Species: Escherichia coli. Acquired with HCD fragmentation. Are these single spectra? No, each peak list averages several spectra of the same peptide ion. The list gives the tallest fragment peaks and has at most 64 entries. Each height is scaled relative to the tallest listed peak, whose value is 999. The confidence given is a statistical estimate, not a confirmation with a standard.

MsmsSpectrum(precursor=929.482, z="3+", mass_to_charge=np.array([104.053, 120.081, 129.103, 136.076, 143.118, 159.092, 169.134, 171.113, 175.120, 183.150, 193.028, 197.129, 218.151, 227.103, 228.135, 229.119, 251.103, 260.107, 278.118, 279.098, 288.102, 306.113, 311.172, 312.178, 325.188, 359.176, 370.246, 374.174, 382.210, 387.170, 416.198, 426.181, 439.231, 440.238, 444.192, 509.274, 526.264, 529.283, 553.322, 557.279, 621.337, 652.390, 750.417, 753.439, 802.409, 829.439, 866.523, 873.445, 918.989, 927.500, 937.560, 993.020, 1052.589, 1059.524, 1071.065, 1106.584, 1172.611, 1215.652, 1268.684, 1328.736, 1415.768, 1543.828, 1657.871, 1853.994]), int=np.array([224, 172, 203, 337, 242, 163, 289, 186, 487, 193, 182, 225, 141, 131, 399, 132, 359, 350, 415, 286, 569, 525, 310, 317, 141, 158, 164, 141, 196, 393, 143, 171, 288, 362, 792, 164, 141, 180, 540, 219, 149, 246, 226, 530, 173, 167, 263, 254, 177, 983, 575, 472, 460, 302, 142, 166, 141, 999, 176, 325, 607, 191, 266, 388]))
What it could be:
- C(diox)GIVGIAGVMPVNQSIYDALTVLQHR | 99%
Elemental formula: C121H200N34O37S2
Cleavages seen: 20 of 25
Protein: Amidophosphoribosyltransferase (purF, P0AG16)
Protein positions: 2-27
Protein's organism: Escherichia coli
Peaks accounted for:
- 104.05: M immonium
- 136.08: Y immonium
- 143.12: int(GI-CO)
- 169.13: int(PV-CO)
- 171.11: int(GI)
- 175.12: y(1)
- 193.03: b(2)
- 197.13: int(PV)
- 228.14: int(AGV)
- 251.10: int(YD-CO)
- 278.12: a(3)
- 279.10: int(YD)
- 288.10: b(3)-H2O
- 306.11: b(3)
- 311.17: int(PVN)
- 312.18: y(2)
- 359.18: int(AGVM)
- 387.17: b(4)-H2O
- 439.23: int(PVNQ)
- 440.24: y(3)
- 444.19: b(5)-H2O
- 526.26: int(PVNQS)
- 553.32: y(4)
- 557.28: b(6)-H2O
- 652.39: y(5)
- 753.44: y(6)
- 802.41: b(9)
- 829.44: y(14)^2
- 866.52: y(7)
- 918.99: y(16)-NH3^2
- 927.50: y(16)^2
- 937.56: y(8)
- 993.02: y(17)^2
- 1052.59: y(9)
- 1071.07: y(19)^2
- 1106.58: y(20)^2
- 1215.65: y(10)
- 1328.74: y(11)
- 1415.77: y(12)
- 1543.83: y(13)
- 1657.87: y(14)
- 1853.99: y(16)